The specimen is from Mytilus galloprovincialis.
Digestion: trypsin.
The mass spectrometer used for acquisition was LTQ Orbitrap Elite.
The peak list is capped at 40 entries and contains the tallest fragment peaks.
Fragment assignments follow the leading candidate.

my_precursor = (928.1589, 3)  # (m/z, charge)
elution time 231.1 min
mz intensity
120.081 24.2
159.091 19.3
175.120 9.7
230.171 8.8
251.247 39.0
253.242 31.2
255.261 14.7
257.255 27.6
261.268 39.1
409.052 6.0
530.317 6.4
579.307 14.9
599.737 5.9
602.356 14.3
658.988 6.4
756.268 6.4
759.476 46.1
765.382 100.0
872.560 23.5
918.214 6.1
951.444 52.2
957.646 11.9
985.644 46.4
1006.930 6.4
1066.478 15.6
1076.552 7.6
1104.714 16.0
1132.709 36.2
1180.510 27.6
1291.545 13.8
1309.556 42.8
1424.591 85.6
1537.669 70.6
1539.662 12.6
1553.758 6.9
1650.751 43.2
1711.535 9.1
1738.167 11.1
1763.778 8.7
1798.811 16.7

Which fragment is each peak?
Imm-F at 120.081, Imm-W at 159.091, y1 at 175.120, intact tag at 230.171, y4 at 579.307, b3 at 759.476, y5 at 765.382, b4 at 872.560, y7 at 951.444, a5 at 957.646, b5 at 985.644, y8 at 1066.478, a6 at 1104.714, b6 at 1132.709, y9 at 1180.510, y10-H2O at 1291.545, y10 at 1309.556, y11 at 1424.591, y12 at 1537.669, y13 at 1650.751

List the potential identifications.
(+229.16)-K(+229.16)GDLLFLLDENDADWWFAR, probability 0.99

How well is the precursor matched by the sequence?
Error in ppm: +0.6 (calculated m/z 928.1583).